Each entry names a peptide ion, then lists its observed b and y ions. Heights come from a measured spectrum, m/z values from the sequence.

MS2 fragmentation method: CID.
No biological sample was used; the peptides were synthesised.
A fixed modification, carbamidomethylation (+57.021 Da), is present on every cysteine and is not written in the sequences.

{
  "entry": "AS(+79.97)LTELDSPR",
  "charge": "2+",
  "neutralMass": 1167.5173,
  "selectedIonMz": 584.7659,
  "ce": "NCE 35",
  "mass": [175.119, 239.043, 272.172, 352.127, 358.682, 359.204, 409.206, 453.174, 465.748, 474.231, 549.247, 695.301, 716.357, 810.328, 817.405, 897.360, 930.489],
  "intensity": [40, 50, 240, 40, 10, 999, 20, 80, 160, 749, 120, 70, 460, 310, 390, 60, 100],
  "assignment": ["y(1)+", "b(2)+", "y(2)+", "b(3)+", "y(6)++", "y(3)+", "y(7)++", "b(4)+", "y(8)++", "y(4)+", "y(9)++", "b(6)+", "y(6)+", "b(7)+", "y(7)+", "b(8)+", "y(8)+"]
}

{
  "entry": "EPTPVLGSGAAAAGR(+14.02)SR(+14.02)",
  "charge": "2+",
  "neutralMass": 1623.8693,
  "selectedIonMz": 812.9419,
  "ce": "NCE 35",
  "mass": [422.741, 494.768, 503.305, 551.310, 574.342, 637.356, 645.379, 649.370, 694.377, 699.894, 716.416, 748.421, 781.409, 787.453, 844.475, 931.507, 988.528, 1101.612, 1297.734, 1349.717, 1436.749],
  "intensity": [10, 20, 10, 10, 10, 10, 10, 120, 10, 80, 20, 999, 50, 10, 10, 10, 30, 10, 10, 10, 30],
  "assignment": ["y(9)++", "y(11)++", "y(4)+", "y(12)++", "y(5)+", "b(6)+", "y(6)+", "y(14)++", "b(7)+", "y(15)++", "y(7)+", "y(16)++", "b(8)+", "y(8)+", "y(9)+", "y(10)+", "y(11)+", "y(12)+", "y(14)+", "b(15)+", "b(16)+"]
}

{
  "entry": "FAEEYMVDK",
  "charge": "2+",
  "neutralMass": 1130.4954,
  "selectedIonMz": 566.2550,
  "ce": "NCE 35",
  "mass": [219.113, 262.140, 348.155, 361.208, 457.202, 477.198, 492.249, 640.261, 655.312, 771.302, 784.355, 870.370, 913.397, 984.434, 985.397],
  "intensity": [260, 100, 70, 100, 50, 110, 140, 40, 260, 60, 300, 70, 999, 140, 100],
  "assignment": ["b(2)+", "y(2)+", "b(3)+", "y(3)+", "y(7)++", "b(4)+", "y(4)+", "b(5)+", "y(5)+", "b(6)+", "y(6)+", "b(7)+", "y(7)+", "y(8)+", "b(8)+"]
}

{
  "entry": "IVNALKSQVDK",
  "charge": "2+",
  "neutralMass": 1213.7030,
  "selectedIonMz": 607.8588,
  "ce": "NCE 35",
  "mass": [213.160, 262.140, 327.203, 361.208, 398.240, 409.243, 444.761, 489.267, 501.783, 511.324, 534.806, 551.317, 576.299, 639.419, 704.394, 726.451, 817.478, 854.509, 888.515, 953.578, 1002.558, 1068.605, 1101.626],
  "intensity": [80, 90, 100, 40, 160, 20, 30, 50, 999, 120, 20, 280, 470, 30, 390, 40, 350, 50, 200, 130, 470, 220, 20],
  "assignment": ["b(2)+", "y(2)+", "b(3)+", "y(3)+", "b(4)+", "y(7)++", "y(8)++", "y(4)+", "y(9)++", "b(5)+", "b(10)++", "y(10)++", "y(5)+", "b(6)+", "y(6)+", "b(7)+", "y(7)+", "b(8)+", "y(8)+", "b(9)+", "y(9)+", "b(10)+", "y(10)+"]
}

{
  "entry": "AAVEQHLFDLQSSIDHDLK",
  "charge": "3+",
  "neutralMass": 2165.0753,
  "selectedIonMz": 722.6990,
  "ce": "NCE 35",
  "mass": [242.150, 260.197, 371.193, 375.224, 414.217, 457.733, 499.251, 506.248, 512.283, 521.762, 562.790, 578.304, 627.310, 636.310, 670.336, 709.352, 713.852, 740.394, 749.394, 765.894, 770.394, 827.426, 834.423, 896.462, 898.452, 914.458, 953.950, 962.974, 1010.492, 1011.489, 1012.508, 1042.516, 1124.573, 1155.600, 1252.632],
  "intensity": [30, 90, 30, 20, 10, 50, 10, 50, 90, 10, 40, 140, 160, 140, 50, 70, 190, 60, 30, 60, 10, 110, 220, 130, 120, 290, 999, 230, 130, 120, 320, 30, 40, 10, 20],
  "assignment": ["b(3)+", "y(2)+", "b(4)+", "y(3)+", "y(7)++", "y(8)++", "b(5)+", "b(9)++", "y(4)+", "y(9)++", "b(10)++", "y(10)++", "y(5)+", "b(6)+", "b(12)++", "y(12)++", "b(13)++", "y(6)+", "b(7)+", "y(13)++", "b(14)++", "y(7)+", "y(14)++", "b(8)+", "y(15)++", "y(8)+", "b(17)++", "y(16)++", "b(18)++", "b(9)+", "y(17)++", "y(9)+", "b(10)+", "y(10)+", "b(11)+"]
}

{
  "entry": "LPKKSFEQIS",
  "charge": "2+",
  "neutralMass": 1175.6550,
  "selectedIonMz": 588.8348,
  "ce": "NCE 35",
  "mass": [211.144, 219.134, 339.239, 347.193, 467.334, 476.235, 479.771, 483.766, 532.293, 536.313, 554.366, 701.434, 830.477, 838.430, 958.536, 966.525],
  "intensity": [20, 20, 40, 20, 30, 20, 390, 180, 300, 999, 20, 40, 70, 50, 90, 30],
  "assignment": ["b(2)+", "y(2)+", "b(3)+", "y(3)+", "b(4)+", "y(4)+", "b(8)++", "y(8)++", "y(9)++", "b(9)++", "b(5)+", "b(6)+", "b(7)+", "y(7)+", "b(8)+", "y(8)+"]
}

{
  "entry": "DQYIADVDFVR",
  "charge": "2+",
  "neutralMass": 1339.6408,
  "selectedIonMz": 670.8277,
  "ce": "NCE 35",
  "mass": [244.093, 274.187, 375.693, 407.156, 411.211, 421.256, 467.753, 520.240, 536.283, 549.285, 591.277, 613.314, 635.351, 706.304, 750.378, 805.373, 821.415, 920.400, 934.499, 1067.468, 1097.563, 1166.536],
  "intensity": [220, 30, 10, 440, 10, 90, 20, 410, 260, 70, 270, 60, 170, 50, 360, 150, 999, 60, 390, 50, 390, 90],
  "assignment": ["b(2)+", "y(2)+", "y(6)++", "b(3)+", "y(7)++", "y(3)+", "y(8)++", "b(4)+", "y(4)+", "y(9)++", "b(5)+", "y(10)++", "y(5)+", "b(6)+", "y(6)+", "b(7)+", "y(7)+", "b(8)+", "y(8)+", "b(9)+", "y(9)+", "b(10)+"]
}

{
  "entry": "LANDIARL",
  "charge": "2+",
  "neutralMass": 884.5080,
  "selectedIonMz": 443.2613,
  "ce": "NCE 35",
  "mass": [132.102, 185.128, 288.203, 294.179, 299.171, 351.201, 359.240, 377.714, 386.719, 414.198, 472.324, 527.282, 587.351, 598.320, 701.394, 754.421, 772.431],
  "intensity": [30, 310, 120, 20, 80, 140, 539, 849, 290, 190, 260, 180, 210, 70, 999, 110, 160],
  "assignment": ["y(1)+", "b(2)+", "y(2)+", "y(5)++", "b(3)+", "y(6)++", "y(3)+", "b(7)++", "y(7)++", "b(4)+", "y(4)+", "b(5)+", "y(5)+", "b(6)+", "y(6)+", "b(7)+", "y(7)+"]
}

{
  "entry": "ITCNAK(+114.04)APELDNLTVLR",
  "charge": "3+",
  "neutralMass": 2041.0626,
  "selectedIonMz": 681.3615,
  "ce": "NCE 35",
  "mass": [215.139, 244.663, 288.203, 358.227, 375.170, 387.271, 437.216, 472.282, 485.742, 488.319, 489.213, 536.803, 550.264, 560.250, 585.330, 601.403, 606.806, 620.848, 664.319, 715.446, 721.341, 741.917, 777.436, 802.388, 828.406, 830.473, 834.457, 873.425, 877.941, 914.473, 934.483, 943.557, 964.997, 970.477, 1072.600, 1099.520, 1169.652, 1240.690],
  "intensity": [30, 10, 70, 20, 20, 80, 20, 30, 20, 350, 110, 20, 60, 110, 999, 120, 40, 490, 120, 150, 50, 210, 190, 170, 50, 200, 210, 330, 20, 290, 40, 110, 90, 40, 20, 20, 100, 20],
  "assignment": ["b(2)+", "y(4)++", "y(2)+", "y(6)++", "b(3)+", "y(3)+", "b(7)++", "y(8)++", "b(8)++", "y(4)+", "b(4)+", "y(9)++", "b(9)++", "b(5)+", "y(10)++", "y(5)+", "b(10)++", "y(11)++", "b(11)++", "y(6)+", "b(12)++", "y(12)++", "y(13)++", "b(6)+", "b(14)++", "y(7)+", "y(14)++", "b(7)+", "b(15)++", "y(15)++", "b(16)++", "y(8)+", "y(16)++", "b(8)+", "y(9)+", "b(9)+", "y(10)+", "y(11)+"]
}

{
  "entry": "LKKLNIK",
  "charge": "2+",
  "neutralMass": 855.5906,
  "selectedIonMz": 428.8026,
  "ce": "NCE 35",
  "mass": [147.113, 242.186, 244.166, 260.197, 299.208, 308.213, 355.750, 370.281, 372.261, 374.240, 483.365, 487.324, 597.408, 615.419, 710.492, 743.514],
  "intensity": [60, 250, 20, 40, 20, 20, 50, 40, 310, 80, 70, 260, 270, 999, 250, 80],
  "assignment": ["y(1)+", "b(2)+", "y(4)++", "y(2)+", "b(5)++", "y(5)++", "b(6)++", "b(3)+", "y(6)++", "y(3)+", "b(4)+", "y(4)+", "b(5)+", "y(5)+", "b(6)+", "y(6)+"]
}

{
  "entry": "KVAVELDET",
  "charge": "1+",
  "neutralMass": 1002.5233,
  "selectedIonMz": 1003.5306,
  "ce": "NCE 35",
  "mass": [398.276, 477.219, 527.319, 606.262, 640.403, 705.330, 755.430, 776.367, 875.436, 884.472],
  "intensity": [70, 10, 130, 20, 290, 40, 689, 40, 40, 999],
  "assignment": ["b(4)+", "y(4)+", "b(5)+", "y(5)+", "b(6)+", "y(6)+", "b(7)+", "y(7)+", "y(8)+", "b(8)+"]
}

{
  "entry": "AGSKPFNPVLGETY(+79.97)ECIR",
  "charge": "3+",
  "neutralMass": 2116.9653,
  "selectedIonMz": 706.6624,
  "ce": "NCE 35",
  "mass": [216.098, 221.126, 288.203, 289.142, 294.661, 344.193, 351.682, 400.208, 410.657, 441.246, 448.234, 449.743, 461.180, 506.285, 525.702, 534.795, 554.212, 577.276, 588.314, 599.317, 610.755, 649.841, 660.289, 765.837, 771.355, 799.410, 820.306, 835.877, 839.371, 887.897, 898.478, 915.892, 921.354, 951.945, 972.434, 995.461, 1011.562, 1023.971, 1050.396, 1068.584, 1107.418, 1197.626, 1220.502],
  "intensity": [20, 30, 120, 30, 20, 90, 40, 519, 30, 160, 190, 789, 320, 849, 170, 350, 500, 330, 110, 599, 799, 549, 110, 110, 260, 40, 789, 130, 70, 190, 919, 120, 689, 90, 549, 110, 579, 50, 90, 240, 999, 60, 519],
  "assignment": ["b(3)+", "b(5)++", "y(2)+", "y(4)++", "b(6)++", "b(4)+", "b(7)++", "b(8)++", "y(5)++", "b(5)+", "y(3)+", "b(9)++", "y(6)++", "b(10)++", "y(7)++", "b(11)++", "y(8)++", "y(4)+", "b(6)+", "b(12)++", "y(9)++", "b(13)++", "y(10)++", "y(12)++", "b(14)++", "b(8)+", "y(5)+", "b(15)++", "y(13)++", "y(14)++", "b(9)+", "b(16)++", "y(6)+", "y(15)++", "b(17)++", "y(16)++", "b(10)+", "y(17)++", "y(7)+", "b(11)+", "y(8)+", "b(12)+", "y(9)+"]
}